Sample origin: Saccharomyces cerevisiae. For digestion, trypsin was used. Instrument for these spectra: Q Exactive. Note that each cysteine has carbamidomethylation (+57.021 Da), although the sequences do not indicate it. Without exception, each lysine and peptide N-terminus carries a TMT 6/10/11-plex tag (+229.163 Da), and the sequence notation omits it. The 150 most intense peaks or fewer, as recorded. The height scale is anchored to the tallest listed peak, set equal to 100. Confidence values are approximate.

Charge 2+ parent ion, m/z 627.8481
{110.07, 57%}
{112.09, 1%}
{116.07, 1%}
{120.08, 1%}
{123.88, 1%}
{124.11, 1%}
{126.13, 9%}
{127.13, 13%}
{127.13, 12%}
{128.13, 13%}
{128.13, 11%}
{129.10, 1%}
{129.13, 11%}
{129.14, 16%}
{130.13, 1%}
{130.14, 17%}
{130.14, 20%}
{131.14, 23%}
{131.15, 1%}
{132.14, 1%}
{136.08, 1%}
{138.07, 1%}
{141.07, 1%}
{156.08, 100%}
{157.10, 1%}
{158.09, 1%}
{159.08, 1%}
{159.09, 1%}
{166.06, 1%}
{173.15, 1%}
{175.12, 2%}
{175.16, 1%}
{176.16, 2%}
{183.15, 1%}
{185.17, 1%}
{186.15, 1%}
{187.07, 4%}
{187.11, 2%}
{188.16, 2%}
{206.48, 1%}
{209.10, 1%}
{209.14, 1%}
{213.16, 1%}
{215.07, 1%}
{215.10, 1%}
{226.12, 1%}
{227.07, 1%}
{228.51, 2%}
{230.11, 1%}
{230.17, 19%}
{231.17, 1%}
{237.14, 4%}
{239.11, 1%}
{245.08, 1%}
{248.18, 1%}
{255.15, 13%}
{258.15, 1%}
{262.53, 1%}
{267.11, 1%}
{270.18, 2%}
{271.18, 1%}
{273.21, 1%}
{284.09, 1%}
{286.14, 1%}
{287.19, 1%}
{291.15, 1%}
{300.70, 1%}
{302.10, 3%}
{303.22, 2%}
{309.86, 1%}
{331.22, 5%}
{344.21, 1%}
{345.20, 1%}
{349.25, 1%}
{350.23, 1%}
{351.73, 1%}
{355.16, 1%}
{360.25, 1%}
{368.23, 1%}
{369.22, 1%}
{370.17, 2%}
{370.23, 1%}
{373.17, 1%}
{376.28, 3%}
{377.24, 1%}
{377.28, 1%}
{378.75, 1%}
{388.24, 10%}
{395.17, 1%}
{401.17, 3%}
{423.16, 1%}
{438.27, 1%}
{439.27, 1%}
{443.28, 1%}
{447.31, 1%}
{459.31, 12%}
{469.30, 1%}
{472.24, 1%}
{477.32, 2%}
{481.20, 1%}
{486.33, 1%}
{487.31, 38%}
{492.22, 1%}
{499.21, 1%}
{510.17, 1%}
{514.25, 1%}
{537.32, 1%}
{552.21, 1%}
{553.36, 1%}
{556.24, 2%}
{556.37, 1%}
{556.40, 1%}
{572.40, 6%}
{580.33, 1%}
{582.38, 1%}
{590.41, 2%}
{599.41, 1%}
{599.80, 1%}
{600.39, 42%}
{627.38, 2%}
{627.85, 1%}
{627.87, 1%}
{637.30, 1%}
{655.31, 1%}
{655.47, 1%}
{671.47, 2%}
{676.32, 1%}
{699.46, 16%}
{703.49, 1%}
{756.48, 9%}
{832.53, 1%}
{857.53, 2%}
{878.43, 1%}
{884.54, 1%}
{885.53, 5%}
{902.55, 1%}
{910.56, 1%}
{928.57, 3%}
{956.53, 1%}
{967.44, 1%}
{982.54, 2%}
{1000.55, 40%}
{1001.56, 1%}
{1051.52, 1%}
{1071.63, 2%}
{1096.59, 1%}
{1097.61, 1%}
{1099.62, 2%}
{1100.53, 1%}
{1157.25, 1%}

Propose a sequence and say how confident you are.
#1 TGVIVGEDVH [0.99]

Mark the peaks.
110.07	immonium H
126.13	reporter ion
127.13	reporter ion
127.13	reporter ion
128.13	reporter ion
128.13	reporter ion
129.10	internal GV-CO
129.13	reporter ion
129.14	reporter ion
130.13	reporter ion
130.14	reporter ion
130.14	reporter ion
131.14	reporter ion
131.15	reporter ion
132.14	reporter ion iso1
138.07	y1-H2O
156.08	y1
157.10	internal GV
159.08	internal GE-CO
185.17	internal VI-CO
187.07	internal GE
187.11	internal DV-CO
213.16	internal VI
215.10	internal DV
227.07	internal ED-H2O
230.17	cleaved tag
231.17	cleaved tag iso1
237.14	y2-H2O
245.08	internal ED
255.15	y2
270.18	internal GVI
284.09	internal GED-H2O
286.14	internal VGE
302.10	internal GED
303.22	a1
331.22	b1
360.25	a2
370.17	y3
370.23	b2-H2O
388.24	b2
401.17	internal VGED
459.31	a3
469.30	b3-H2O
481.20	y4-H2O
487.31	b3
499.21	y4
556.24	y5
572.40	a4
582.38	b4-H2O
600.39	b4
637.30	y6-H2O
655.31	y6
671.47	a5
699.46	b5
756.48	b6
857.53	a7
885.53	b7
982.54	b8-H2O
1000.55	b8
1001.56	b8 iso1
1071.63	a9
1099.62	b9

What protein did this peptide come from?
Fructose-bisphosphate aldolase (FBA1, P14540), residues 11 to 20.